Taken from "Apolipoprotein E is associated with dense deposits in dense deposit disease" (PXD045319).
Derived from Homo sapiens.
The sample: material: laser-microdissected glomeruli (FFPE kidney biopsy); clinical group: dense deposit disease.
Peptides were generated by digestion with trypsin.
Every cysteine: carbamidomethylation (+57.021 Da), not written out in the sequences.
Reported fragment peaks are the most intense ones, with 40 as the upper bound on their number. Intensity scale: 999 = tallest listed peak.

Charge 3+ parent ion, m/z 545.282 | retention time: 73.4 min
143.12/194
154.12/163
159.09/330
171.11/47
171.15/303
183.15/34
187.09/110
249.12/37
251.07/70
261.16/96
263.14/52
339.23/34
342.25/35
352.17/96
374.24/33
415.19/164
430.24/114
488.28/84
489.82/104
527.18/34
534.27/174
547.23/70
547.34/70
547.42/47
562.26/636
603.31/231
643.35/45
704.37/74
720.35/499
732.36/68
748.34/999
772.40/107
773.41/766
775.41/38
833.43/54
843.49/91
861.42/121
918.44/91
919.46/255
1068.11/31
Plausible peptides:
* REEFWLGLDNLNK, confident, 99%
Calculated mass: 1632.8260 Da | Intensity explained: 68% | Cleavages seen: 9 of 12 | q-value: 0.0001 | Stretches of unproven order: R1-E3, N12-K13
Fragment annotation: 143.12 int. LG-28, 159.09 Imm-W, 171.11 int. LG, 261.16 y2, 374.24 y3, 415.19 b3, 488.28 y4, 534.27 a4, 562.26 b4, 603.31 y5, 720.35 a5, 748.34 b5, 773.41 y7, 833.43 a6, 861.42 b6, 918.44 b7